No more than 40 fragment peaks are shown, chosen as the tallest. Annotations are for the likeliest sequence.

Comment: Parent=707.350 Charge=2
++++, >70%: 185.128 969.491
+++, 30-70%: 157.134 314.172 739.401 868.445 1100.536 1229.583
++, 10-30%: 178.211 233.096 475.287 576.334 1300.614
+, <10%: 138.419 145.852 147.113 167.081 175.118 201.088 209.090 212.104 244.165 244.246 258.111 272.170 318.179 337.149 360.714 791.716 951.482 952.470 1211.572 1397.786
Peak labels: 147.11 = y1, 157.13 = a2, 185.13 = b2, 201.09 = int. AE, 233.10 = int. MT, 314.17 = b3, 475.29 = y4, 576.33 = y5, 739.40 = y6, 868.45 = y7, 951.48 = y8-H2O, 952.47 = y8-NH3, 969.49 = y8, 1100.54 = y9, 1211.57 = y10-H2O, 1229.58 = y10, 1300.61 = y11
Call: LAEMTEYTTNLK
Match probability: 0.99
Calculated monoisotopic mass: 1412.6857 Da
Explained intensity: 84%
Cleavages seen: 9 of 11
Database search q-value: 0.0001
Precursor neutral mass: 1412.685 Da
Residues whose order the peaks leave open: T9-L11

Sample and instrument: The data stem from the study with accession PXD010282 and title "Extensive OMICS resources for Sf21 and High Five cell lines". The study covers Spodoptera frugiperda and Trichoplusia ni. Experimental condition: strain: High Five; material: cells; extract: tryptic peptides, high pH reversed-phase prefractionated; method: MaxQuant Andromeda peak list, HCD FTMS. Digestion enzyme: trypsin. Charge deconvolution was applied to those fragments whose charge was readable.